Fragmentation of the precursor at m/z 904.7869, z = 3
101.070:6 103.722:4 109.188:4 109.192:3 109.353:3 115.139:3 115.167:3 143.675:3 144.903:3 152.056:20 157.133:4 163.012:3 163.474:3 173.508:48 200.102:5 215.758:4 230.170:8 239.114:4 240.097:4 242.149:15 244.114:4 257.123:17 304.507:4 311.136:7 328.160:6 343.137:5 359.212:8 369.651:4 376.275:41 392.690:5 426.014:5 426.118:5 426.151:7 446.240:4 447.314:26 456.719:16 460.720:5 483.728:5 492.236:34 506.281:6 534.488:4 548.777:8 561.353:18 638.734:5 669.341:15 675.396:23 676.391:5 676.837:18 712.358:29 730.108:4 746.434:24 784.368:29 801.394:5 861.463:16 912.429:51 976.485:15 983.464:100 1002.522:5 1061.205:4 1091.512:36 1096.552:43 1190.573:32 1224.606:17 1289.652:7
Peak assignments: 101.070 -> immonium Q, 200.102 -> internal QA, 230.170 -> tag ion, 242.149 -> internal LQ, 257.123 -> internal QQ, 311.136 -> internal FY, 328.160 -> internal QQA, 359.212 -> b1, 376.275 -> y1, 447.314 -> y2, 506.281 -> b2, 561.353 -> y3, 669.341 -> b3, 675.396 -> y4, 746.434 -> y5, 784.368 -> b4, 861.463 -> y6, 912.429 -> b5, 976.485 -> y7, 983.464 -> b6, 1091.512 -> y8, 1096.552 -> b7, 1190.573 -> y9, 1224.606 -> b8, 1289.652 -> y10
Proposed peptide: (tmt)-Q(deam)FYDQALQQAVVDDDANNAK(tmt) (almost certain)
Theoretical neutral mass: 2711.3444 Da
Mass error: -2.0 ppm
Share of listed intensity explained: 65%
Backbone bonds with an ion: 18 of 19
Organism: Homo sapiens

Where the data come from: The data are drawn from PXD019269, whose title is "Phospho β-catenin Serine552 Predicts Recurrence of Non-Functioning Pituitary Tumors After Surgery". Biological source: Homo sapiens. Conditions of this sample: material: pituitary tumour tissue; clinical group: non-functioning pituitary tumour; extract: TiO2 phosphopeptide enrichment; tmt channels: non-invasive/non-recurrent (126), invasive (127, 129), recurrent (130); fraction: bRPLC fraction 4. The proteins underwent trypsin digestion. Fragment spectra were generated by HCD and measured on LTQ Orbitrap.